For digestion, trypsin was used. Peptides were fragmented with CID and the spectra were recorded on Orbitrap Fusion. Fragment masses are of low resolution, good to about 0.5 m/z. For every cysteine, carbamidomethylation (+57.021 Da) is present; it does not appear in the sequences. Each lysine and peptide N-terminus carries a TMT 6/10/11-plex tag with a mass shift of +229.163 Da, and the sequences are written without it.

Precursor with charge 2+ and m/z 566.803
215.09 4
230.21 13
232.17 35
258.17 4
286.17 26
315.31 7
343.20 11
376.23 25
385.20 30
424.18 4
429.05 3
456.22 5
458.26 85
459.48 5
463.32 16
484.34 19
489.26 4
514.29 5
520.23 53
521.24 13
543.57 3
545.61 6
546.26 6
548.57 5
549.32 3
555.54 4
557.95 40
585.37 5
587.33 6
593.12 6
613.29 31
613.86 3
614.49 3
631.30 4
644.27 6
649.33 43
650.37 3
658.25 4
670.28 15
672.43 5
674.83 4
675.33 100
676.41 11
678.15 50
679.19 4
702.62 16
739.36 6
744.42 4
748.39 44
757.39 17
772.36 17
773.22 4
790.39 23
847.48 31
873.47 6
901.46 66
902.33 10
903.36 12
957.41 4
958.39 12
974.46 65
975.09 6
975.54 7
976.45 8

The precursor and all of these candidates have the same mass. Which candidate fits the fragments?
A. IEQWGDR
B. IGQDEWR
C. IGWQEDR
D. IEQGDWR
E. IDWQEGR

(E)

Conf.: 0.99
Peak labels:
y5 675.33
b2 458.26
b5 901.46
precursor-H2O^2 557.95
y2 232.17
y6 790.39
b4 or y6-H2O 772.36
b6 958.39
b1 343.20
y5 isotope 676.41
b5 isotope 902.33
a1 315.31
b3 644.27
a5 873.47
y4 489.26
a4 744.42
y2-NH3 215.09
y5-NH3 658.25